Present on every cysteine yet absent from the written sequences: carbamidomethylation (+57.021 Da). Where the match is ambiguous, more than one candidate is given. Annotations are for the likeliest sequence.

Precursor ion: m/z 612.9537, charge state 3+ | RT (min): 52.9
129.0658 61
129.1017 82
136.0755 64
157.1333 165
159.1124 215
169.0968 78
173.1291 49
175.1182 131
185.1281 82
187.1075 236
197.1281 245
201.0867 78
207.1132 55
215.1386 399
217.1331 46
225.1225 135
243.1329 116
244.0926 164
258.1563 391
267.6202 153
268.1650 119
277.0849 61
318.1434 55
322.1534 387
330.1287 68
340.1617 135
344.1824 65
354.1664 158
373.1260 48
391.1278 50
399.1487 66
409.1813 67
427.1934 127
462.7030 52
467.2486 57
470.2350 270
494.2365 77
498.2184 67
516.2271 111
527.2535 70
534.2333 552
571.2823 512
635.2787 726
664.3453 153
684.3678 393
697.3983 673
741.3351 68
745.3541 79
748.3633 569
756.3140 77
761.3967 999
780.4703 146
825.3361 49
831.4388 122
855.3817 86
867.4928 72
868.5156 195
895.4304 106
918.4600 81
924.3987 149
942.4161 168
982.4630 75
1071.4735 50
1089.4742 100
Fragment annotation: y1 175.1182 | y2 322.1534 | y4 534.2333 | y4++ 267.6202 | y5 635.2787 | y5++ 318.1434 | y6 748.3633 | y7 895.4304 | y8 982.4630 | b2 187.1075 | b5 516.2271 | b8 741.3351 | b9 855.3817 | b10 942.4161 | b11 1089.4742 | y2-CH4SO 258.1563 | y4-CH4SO 470.2350 | y5-CH4SO 571.2823 | y6-CH4SO 684.3678 | y7-CH4SO 831.4388 | y8-CH4SO 918.4600 | b2-H2O 169.0968 | b3-H2O 268.1650 | b5-H2O 498.2184 | b10-H2O 924.3987 | b11-H2O 1071.4735 | a2 159.1124 | internal-VDD 330.1287 | internal-PAGN 340.1617 | internal-DDPA 399.1487 | internal-PAGNS 427.1934
Best candidate: VSVDDPAGNSFITPDM(ox)R [99%]
Mods: oxidation on M16 | Precursor error: +1.8 ppm | Backbone bonds with an ion: 10 of 16 | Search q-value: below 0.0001 | Source protein: Zinc finger ZPR1-type domain-containing protein (SMACR_06257, A0A8S8ZHM8) | Residues: 262-278 | Protein's organism: Sordaria macrospora

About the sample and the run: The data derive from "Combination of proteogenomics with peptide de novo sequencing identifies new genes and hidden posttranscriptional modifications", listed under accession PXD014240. The sample under study is from Sordaria macrospora. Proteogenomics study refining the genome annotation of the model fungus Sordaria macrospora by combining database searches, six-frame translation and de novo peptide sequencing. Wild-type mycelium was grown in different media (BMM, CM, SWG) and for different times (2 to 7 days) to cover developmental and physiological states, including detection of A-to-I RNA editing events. Sample details: strain: R19027 (wild type); genotype: wild type; genome: PRJNA391581; material: mycelium; time: 7 days; medium: BMM liquid medium; method: trypsin digestion, pH 8. Peptides were generated by digestion with trypsin.